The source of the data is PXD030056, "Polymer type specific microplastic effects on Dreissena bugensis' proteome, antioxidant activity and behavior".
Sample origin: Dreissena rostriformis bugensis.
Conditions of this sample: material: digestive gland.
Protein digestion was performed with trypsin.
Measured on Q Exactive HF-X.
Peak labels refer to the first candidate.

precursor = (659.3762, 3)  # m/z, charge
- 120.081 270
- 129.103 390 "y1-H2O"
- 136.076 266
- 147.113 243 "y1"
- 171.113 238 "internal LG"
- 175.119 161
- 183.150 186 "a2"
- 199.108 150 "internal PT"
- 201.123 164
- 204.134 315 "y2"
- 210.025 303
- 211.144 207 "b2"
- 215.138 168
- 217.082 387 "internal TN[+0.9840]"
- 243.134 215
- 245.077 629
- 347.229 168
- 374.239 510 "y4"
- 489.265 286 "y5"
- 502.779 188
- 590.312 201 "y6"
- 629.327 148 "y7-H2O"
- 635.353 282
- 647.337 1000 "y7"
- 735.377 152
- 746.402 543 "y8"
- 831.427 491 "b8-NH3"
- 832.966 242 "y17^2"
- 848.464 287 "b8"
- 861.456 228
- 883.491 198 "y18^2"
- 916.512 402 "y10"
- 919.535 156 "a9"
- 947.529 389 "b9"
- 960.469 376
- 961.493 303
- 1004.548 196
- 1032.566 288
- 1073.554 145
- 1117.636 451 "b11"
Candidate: LPTPRPGEVLGLVGTN[+0.9840]GIGK, probability 0.99
Elemental formula: C88H150N24O27
Bond coverage: 13 of 19
Protein: ATP-binding cassette sub-family E member 1 (DPMN_111831, A0A9D4KFP3)
Observed mass: 1975.107 Da
Stretches of unproven order: L1-P2, P4-E8, G17-I18